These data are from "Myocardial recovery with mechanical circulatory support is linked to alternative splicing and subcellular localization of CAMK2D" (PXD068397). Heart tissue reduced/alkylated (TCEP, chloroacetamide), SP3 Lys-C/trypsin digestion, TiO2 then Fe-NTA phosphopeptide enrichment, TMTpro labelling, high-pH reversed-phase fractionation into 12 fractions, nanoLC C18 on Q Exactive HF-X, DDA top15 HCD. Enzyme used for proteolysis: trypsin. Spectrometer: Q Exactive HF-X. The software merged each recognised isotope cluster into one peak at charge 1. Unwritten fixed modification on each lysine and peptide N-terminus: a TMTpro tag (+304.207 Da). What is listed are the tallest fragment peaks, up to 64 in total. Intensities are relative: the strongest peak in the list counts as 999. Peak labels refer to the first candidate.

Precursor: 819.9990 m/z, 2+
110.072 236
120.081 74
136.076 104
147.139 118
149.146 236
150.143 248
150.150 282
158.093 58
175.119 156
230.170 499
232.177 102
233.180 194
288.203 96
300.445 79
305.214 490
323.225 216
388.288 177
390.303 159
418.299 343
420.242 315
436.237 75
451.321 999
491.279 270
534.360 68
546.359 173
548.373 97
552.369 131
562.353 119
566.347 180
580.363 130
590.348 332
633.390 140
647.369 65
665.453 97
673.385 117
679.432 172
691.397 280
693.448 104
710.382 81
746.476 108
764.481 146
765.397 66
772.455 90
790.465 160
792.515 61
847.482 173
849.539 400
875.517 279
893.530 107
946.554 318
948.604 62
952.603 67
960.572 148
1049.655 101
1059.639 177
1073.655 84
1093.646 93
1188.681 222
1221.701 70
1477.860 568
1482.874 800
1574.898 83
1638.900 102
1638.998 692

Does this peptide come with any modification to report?
None to report.

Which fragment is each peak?
451.321: y1, 566.347: y2, 679.432: y3, 792.515: y4, 849.539: y5, 948.604: y6, 1049.655: y7, 420.242: b1, 491.279: b2, 590.348: b3, 691.397: b4, 790.465: b5, 847.482: b6, 960.572: b7, 1073.655: b8, 1188.681: b9, 673.385: b4-H2O, 772.455: b5-H2O, 562.353: a3, 1638.998: precursor, 305.214: intact tag

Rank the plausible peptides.
DAVTVGLLDK
P(correct): 0.99

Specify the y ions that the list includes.
y1, y2, y3, y4, y5, y6 and y7.

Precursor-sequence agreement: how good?
Theoretical m/z 819.9997; mass error -0.9 ppm.

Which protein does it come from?
Microtubule-actin cross-linking factor 1, isoforms 1/2/3/4/5 (MACF1, Q9UPN3), residues 2391 to 2400.